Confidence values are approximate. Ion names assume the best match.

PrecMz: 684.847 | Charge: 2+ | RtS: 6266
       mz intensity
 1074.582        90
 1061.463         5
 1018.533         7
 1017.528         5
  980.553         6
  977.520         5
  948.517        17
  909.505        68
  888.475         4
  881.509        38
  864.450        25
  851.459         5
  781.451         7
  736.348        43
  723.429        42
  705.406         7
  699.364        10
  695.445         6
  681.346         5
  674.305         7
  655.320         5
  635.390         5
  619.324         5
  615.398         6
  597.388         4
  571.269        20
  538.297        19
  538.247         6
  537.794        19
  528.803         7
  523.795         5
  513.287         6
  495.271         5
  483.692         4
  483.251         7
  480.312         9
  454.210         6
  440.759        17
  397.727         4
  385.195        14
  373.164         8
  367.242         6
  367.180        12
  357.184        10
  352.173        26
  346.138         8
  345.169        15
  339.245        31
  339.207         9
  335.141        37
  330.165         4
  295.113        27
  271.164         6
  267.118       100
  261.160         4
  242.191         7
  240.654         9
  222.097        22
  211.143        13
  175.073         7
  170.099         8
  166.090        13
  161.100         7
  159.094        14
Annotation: 267.12 a2, 1074.58 y8, 736.35 y5, 295.11 b2, 864.45 y6, 571.27 internal PTWW, 538.30 y8 2+ isotope, 537.79 y8 2+, 159.09 imm(W), 513.29 internal KPTW, 538.25 y3, 977.52 y7, 619.32 y9 2+, 1017.53 b8
Suggested sequence: MYPLKPTWWF
Certainty: firm
Competing matches: none
PTMs: none | Elemental formula: C71H93N13O13S | Calculated mass: 1367.6737 Da | Matched intensity: 39% | Backbone bonds with an ion: 7 of 9 | Protein match: Sodium/potassium-transporting ATPase subunit alpha-1 (Atp1a1, Q8VDN2) | Organism: Mus musculus | Specificity: one end was not made by the enzyme

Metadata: Sample from Mus musculus. The digestion used trypsin. The spectra were recorded on impact II.